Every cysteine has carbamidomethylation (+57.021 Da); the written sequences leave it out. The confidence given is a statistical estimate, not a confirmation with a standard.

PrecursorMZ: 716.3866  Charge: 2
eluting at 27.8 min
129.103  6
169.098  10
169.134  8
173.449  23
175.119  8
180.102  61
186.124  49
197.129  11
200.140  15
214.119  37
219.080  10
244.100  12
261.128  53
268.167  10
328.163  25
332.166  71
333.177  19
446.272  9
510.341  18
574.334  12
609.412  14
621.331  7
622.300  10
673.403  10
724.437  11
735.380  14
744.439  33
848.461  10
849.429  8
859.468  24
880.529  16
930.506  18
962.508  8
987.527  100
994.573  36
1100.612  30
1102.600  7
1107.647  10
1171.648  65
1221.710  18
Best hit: IM[+15.9949]ALGADAVQLGTR - 0.99
Chemical formula: C60H106N18O20S
Calculated monoisotopic mass: 1430.7551 Da
Precursor mass error: +2.4 ppm
Intensity explained: 51%
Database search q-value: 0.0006
Protein match: Oxidoreductase, 2-nitropropane dioxygenase family protein (HMPREF0397_0307, D5RAS2)
Protein positions: 229-242
Species: Fusobacterium nucleatum
Observed mass: 1430.759 Da
Order not shown by the fragments: I1-M2, L11-T13
Fragment matches: 175.12 [y1] | 446.27 [y4] | 574.33 [y5] | 673.40 [y6] | 744.44 [y7] | 859.47 [y8] | 930.51 [y9] | 987.53 [y10] | 1100.61 [y11] | 1171.65 [y12] | 261.13 [b2] | 332.17 [b3] | 197.13 [b2-CH4SO] | 268.17 [b3-CH4SO] | 219.08 [int(M[+15.9949]A)]

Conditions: Sampled organism(s): Fusobacterium nucleatum subsp. nucleatum ATCC 23726. Sample details: strain: ATCC 23726. Protein cleavage by trypsin. Spectra were recorded on Orbitrap Fusion using HCD fragmentation.